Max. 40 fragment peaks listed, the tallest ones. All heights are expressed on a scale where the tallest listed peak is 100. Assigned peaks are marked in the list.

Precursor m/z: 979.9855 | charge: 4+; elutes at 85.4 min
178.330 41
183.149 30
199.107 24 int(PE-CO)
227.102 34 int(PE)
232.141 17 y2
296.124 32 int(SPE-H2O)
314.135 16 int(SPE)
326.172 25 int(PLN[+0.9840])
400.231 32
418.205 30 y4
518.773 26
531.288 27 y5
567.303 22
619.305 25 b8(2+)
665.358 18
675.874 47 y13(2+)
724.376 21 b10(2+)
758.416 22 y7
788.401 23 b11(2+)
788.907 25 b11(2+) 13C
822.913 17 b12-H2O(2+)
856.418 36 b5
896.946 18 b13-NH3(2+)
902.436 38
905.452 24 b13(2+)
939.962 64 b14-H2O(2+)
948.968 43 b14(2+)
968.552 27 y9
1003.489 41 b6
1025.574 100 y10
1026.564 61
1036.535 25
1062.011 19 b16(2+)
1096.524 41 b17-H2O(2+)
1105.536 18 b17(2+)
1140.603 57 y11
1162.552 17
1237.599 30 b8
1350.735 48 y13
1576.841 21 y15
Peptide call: [+229.1629]-MTEQHFPHPIQSFSPESMPEPLN[+0.9840]GPINILGEGR [0.40]

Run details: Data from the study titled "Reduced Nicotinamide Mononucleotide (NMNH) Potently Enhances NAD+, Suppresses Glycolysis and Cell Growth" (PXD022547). Sample source (organism): Homo sapiens. The peptides come from proteins digested with trypsin. Spectra from Orbitrap Fusion Lumos, fragmentation method HCD.